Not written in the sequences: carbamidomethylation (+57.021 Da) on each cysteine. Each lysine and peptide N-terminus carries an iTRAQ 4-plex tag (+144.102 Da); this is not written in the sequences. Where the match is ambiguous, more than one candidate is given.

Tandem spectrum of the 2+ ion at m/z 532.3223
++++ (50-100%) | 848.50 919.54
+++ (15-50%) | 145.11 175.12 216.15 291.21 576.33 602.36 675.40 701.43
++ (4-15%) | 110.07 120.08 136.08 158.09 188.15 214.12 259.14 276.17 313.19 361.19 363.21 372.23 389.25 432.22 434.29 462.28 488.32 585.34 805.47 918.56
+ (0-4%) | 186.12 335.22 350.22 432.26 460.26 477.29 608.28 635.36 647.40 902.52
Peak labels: 175.12 is y1 +R | 276.17 is y2 +T | 389.25 is y3 +L | 488.32 is y4 +V | 602.36 is y5 +N | 701.43 is y6 +V | 848.50 is y7 +F | 216.15 is b1 +A | 363.21 is b2 +F | 462.28 is b3 +V | 576.33 is b4 +N | 675.40 is b5 +V | 158.09 is y1-NH3 | 259.14 is y2-NH3 | 372.23 is y3-NH3 | 585.34 is y5-NH3 | 188.15 is a1 | 335.22 is a2 | 434.29 is a3 | 647.40 is a5 | 186.12 is internal VN-CO | 214.12 is internal VN | 313.19 is internal VNV | 361.19 is internal FVN | 460.26 is internal FVNV | 120.08 is imm(F) | 145.11 is cleaved tag
Peptide call: AFVNVLTR (99%)
Calculated monoisotopic mass: 1062.6308 Da
Mass error: -0.7 ppm
Bonds covered: 7 of 7
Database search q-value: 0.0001
Organism: Mus musculus
Specificity: one end was not made by the enzyme
Residues the ladder does not order: none

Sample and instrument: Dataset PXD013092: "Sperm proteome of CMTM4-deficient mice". Organism: Mus musculus. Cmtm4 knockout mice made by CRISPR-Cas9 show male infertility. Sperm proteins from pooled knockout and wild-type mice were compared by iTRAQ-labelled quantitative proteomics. Peptides were produced with trypsin as the protease. Spectra were acquired on Q Exactive.